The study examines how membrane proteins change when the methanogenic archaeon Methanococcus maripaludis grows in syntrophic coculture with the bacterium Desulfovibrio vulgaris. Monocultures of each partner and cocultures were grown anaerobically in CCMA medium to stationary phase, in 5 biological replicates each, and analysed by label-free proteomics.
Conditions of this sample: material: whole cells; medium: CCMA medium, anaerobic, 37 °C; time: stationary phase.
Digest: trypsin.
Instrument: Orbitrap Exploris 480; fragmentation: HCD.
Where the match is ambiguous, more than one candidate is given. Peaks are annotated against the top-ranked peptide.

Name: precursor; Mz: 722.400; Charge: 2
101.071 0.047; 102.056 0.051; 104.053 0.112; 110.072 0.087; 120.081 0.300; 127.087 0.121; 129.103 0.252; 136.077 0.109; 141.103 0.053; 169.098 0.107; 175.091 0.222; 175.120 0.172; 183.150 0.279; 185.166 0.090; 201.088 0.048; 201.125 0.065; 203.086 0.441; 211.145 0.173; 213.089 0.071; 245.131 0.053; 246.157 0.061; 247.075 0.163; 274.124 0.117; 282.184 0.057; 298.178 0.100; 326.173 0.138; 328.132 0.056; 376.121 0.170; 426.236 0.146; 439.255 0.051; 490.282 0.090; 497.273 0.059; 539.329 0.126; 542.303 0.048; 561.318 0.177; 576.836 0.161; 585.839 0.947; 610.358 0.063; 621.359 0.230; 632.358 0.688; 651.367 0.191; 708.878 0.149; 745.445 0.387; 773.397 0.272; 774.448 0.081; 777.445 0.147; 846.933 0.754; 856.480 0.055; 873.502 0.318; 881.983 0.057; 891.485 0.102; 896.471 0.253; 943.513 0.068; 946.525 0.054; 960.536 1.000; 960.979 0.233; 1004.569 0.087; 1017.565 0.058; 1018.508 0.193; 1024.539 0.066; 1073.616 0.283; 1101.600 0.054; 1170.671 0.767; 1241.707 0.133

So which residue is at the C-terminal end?
Arginine, R.

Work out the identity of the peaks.
175.120 = y1; 246.157 = y2; 490.282 = y4; 561.318 = y5; 632.358 = y6; 745.445 = y7; 873.502 = y8; 960.536 = y9; 1073.616 = y10; 1170.671 = y11; 585.839 = y11^2; 1241.707 = y12; 621.359 = y12^2; 203.086 = b2; 274.124 = b3; 856.480 = y8-17; 943.513 = y9-17; 576.836 = y11-18^2; 175.091 = a2; 141.103 = AP-28 internal; 169.098 = AP internal; 183.150 = PL-28 internal; 201.125 = LS internal; 211.145 = PL internal; 245.131 = ML internal; 282.184 = APL internal; 298.178 = PLS internal; 426.236 = PLSQ internal; 610.358 = PLSQIA internal; 101.071 = immonium Q; 104.053 = immonium M

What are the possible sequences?
AMAPLSQIAAMLAR
Match confidence: 99%
Other candidates: none close

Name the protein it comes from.
ABC transporter, ATP-binding protein/permease protein (DVU_1017, Q72DB2, Nitratidesulfovibrio vulgaris), residues 474 to 487.